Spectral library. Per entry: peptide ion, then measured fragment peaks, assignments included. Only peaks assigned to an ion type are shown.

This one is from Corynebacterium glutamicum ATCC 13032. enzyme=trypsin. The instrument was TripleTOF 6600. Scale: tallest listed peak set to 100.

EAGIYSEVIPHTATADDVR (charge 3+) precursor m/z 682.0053
110.070 10 immonium H
136.077 58 immonium Y
173.092 15 a2
175.121 27 y1
183.077 41 b2-H2O
217.083 14 internal SE
233.094 19 internal YS-H2O
251.104 10 internal YS
258.112 27 b3
274.187 100 y2
316.150 10 internal SEV
330.153 9 y6-NH3++
336.166 8 internal PHT
353.178 9 b4-H2O
389.212 16 y3
504.247 8 y4
747.357 18 y7
830.398 11 y8-H2O
848.415 35 y8
985.471 23 y9
1082.533 61 y10
Confidence in the match: 99%

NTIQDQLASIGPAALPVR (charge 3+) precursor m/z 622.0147
169.133 31 internal PV-CO
175.120 45 y1
188.105 12 a2
197.129 23 internal PV
216.102 30 b2
240.137 29 internal PAA
244.096 16 internal QD
354.217 54 y3-NH3
357.183 16 internal IQD
371.246 28 y3
372.152 33 internal QDQ
457.251 14 b4
484.328 17 y4
555.352 61 y5
626.406 48 y6
682.325 14 b6-H2O
683.312 25 b6-NH3
700.333 21 b6
723.451 100 y7
763.435 14 y8-NH3
780.466 94 y8
893.555 31 y9
980.575 12 y10
Confidence in the match: 99%

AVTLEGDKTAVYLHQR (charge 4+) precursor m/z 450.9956
101.073 28 immonium Q
136.076 97 immonium Y
143.120 96 a2
171.110 36 b2
175.120 100 y1
244.166 66 a3
303.181 34 y2
440.235 54 y3
536.304 16 y4-NH3
553.322 70 y4
644.337 18 y11++
716.381 89 y5
815.455 71 y6
886.487 89 y7
969.512 18 y8-H2O
987.544 66 y8
Confidence in the match: 99%